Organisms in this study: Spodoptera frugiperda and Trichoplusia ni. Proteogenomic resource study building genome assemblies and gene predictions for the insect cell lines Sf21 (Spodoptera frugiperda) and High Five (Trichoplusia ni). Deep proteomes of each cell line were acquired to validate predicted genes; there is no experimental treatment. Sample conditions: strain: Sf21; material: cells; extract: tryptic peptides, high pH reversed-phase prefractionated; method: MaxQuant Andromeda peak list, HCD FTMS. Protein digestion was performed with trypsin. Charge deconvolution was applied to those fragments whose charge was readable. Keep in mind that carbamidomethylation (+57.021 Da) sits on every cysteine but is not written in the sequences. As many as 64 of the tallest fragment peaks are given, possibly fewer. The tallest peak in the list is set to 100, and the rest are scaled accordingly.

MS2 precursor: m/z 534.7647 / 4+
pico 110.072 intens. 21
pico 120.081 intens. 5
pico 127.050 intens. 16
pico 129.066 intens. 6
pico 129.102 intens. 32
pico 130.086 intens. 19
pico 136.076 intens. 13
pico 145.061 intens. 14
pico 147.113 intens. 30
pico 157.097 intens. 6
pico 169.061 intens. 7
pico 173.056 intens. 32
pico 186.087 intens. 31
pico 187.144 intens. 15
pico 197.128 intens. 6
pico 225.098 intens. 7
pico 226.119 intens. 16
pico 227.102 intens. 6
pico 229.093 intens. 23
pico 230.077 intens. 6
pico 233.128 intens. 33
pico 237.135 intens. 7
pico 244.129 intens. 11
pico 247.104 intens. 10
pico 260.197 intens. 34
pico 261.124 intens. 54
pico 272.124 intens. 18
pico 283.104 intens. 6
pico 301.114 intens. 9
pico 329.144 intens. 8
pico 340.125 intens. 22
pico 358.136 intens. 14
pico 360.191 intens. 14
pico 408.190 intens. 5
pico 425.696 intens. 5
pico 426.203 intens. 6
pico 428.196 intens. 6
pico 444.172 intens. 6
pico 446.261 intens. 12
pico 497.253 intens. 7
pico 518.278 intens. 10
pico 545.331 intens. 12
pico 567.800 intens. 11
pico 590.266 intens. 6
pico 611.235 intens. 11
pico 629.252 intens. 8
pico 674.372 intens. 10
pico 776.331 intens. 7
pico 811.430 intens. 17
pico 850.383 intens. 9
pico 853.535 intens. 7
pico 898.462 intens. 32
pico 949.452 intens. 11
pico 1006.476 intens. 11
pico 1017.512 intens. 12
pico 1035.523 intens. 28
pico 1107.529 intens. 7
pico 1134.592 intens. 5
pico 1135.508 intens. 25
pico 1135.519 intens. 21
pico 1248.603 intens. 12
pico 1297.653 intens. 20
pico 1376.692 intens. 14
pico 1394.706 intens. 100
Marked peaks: 147.113 = y1, 260.197 = y2, 446.261 = y4, 545.331 = y5, 674.372 = y6, 811.430 = y7, 898.462 = y8, 1035.523 = y9, 1134.592 = y10, 567.800 = y10 2+, 1297.653 = y11, 1394.706 = y12, 173.056 = b2, 272.124 = b3, 329.144 = b4, 444.172 = b5, 629.252 = b7, 129.102 = y1-H2O, 130.086 = y1-NH3, 1017.512 = y9-H2O, 1376.692 = y12-H2O, 145.061 = a2, 244.129 = a3, 157.097 = internal GV, 186.087 = internal GQ, 225.098 = internal HS, 230.077 = internal GDG, 233.128 = internal PY-CO, 237.135 = internal VH, 261.124 = internal PY, 301.114 = internal DGQ, 358.136 = internal GDGQ, 360.191 = internal PYV, 497.253 = internal PYVH, 110.072 = Imm-H, 136.076 = Imm-Y
Putative peptide: DGVGDGQIPYVHSHEVGEIK
Chance of being right: 0.99
Theoretical neutral mass: 2135.0283 Da
Precursor mass error: +0.6 ppm
Intensity explained: 70%
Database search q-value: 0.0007
From protein: Piwi-like protein Siwi (LOC118265711, A0A2H1VJ96)
Residues: 733-752
Protein's organism: Spodoptera frugiperda
Order not fixed by the main ion series: D1-G2, G6-Q7, G17-E18